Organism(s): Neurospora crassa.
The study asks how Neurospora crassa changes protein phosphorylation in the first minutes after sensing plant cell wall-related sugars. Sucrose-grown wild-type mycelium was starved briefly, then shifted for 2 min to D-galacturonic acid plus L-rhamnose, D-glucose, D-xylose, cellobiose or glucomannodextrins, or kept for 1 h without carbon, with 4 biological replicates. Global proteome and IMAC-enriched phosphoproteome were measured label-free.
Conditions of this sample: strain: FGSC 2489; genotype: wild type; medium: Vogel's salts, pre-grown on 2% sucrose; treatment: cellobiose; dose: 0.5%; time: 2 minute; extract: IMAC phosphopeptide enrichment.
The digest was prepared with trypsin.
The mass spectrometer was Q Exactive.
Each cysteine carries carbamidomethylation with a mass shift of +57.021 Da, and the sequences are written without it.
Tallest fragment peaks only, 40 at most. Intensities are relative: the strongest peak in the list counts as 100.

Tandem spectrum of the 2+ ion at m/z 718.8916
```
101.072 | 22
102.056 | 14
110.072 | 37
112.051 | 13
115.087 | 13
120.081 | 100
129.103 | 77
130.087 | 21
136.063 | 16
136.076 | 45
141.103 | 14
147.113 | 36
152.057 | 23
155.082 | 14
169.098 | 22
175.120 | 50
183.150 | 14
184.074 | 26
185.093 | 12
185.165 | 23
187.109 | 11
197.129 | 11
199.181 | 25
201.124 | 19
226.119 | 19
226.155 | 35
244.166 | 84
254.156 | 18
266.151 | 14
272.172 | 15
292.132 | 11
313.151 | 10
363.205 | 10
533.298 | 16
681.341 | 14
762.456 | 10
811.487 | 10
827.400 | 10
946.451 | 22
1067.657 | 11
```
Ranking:
1. GLHRS[+79.9663]PVPGVLPK - 0.90
Modified residues: phosphorylation on S5; Formula: C62H106N19O18P; Calculated mass: 1435.7701 Da; Mass error: -1.0 ppm; Matched intensity: 33%; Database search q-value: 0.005; Species: Neurospora crassa; Observed mass: 1435.769 Da
What each peak is:
```
101.072 | 22 n/a
102.056 | 14 n/a
110.072 | 37 imm H
112.051 | 13 n/a
115.087 | 13 n/a
120.081 | 100 n/a
129.103 | 77 y1-H2O
130.087 | 21 y1-NH3
136.063 | 16 n/a
136.076 | 45 n/a
141.103 | 14 n/a
147.113 | 36 y1
152.057 | 23 n/a
155.082 | 14 n/a
169.098 | 22 n/a
175.120 | 50 n/a
183.150 | 14 n/a
184.074 | 26 n/a
185.093 | 12 n/a
185.165 | 23 n/a
187.109 | 11 n/a
197.129 | 11 n/a
199.181 | 25 n/a
201.124 | 19 n/a
226.119 | 19 n/a
226.155 | 35 y2-H2O
244.166 | 84 y2
254.156 | 18 n/a
266.151 | 14 n/a
272.172 | 15 n/a
292.132 | 11 n/a
313.151 | 10 n/a
363.205 | 10 n/a
533.298 | 16 b5-H3PO4
681.341 | 14 n/a
762.456 | 10 n/a
811.487 | 10 n/a
827.400 | 10 b7
946.451 | 22 n/a
1067.657 | 11 n/a
```